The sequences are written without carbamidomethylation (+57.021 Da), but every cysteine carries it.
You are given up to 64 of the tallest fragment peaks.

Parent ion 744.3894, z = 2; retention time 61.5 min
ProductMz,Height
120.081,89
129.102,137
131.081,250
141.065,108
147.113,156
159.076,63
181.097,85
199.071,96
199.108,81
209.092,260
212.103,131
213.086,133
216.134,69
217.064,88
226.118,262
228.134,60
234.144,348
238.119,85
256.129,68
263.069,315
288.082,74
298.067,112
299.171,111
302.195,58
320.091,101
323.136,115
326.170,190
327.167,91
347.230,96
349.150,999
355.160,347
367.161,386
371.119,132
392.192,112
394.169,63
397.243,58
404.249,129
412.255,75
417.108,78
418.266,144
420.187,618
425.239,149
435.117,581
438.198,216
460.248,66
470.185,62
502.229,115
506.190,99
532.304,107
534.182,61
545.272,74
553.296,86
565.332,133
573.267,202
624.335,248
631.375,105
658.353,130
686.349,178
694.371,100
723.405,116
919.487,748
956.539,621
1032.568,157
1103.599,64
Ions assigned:
919.487	y8
367.161	b4-H2O
234.144	y2
355.160	PQE internal
209.092	b2-H2O
438.198	b5-H2O
573.267	PQEFA internal
686.349	PQEFAL internal
1032.568	y9
147.113	y1
418.266	y4
129.102	y1-H2O
565.332	y5
502.229	PQEF internal
694.371	y6
347.230	y3
327.167	PGTA internal
120.081	Imm-F
199.108	a2
216.134	y2-H2O
256.129	a3
460.248	y8++
1103.599	y10
Candidate sequences:
1. EPGTALPQEFALSK, probability 99%
PTMs: none | Molecular formula: C67H106N16O22 | Monoisotopic mass: 1486.7668 Da | Mass error: -1.7 ppm | Backbone bonds with an ion: 9 of 13 | Source protein: Uncharacterized protein (PTTT1_LOCUS40719, A0A8J9SDX5) | Taxon: Phaeodactylum tricornutum | Order not fixed by the main ion series: E1-T4, P7-Q8

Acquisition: The sample is from Phaeodactylum tricornutum. Conditions of this sample: strain: Pt1 CCMP2561; material: cells; time: 7 days. The protease used was trypsin. Mass spectrometer: Q Exactive HF. Fragmentation method: HCD.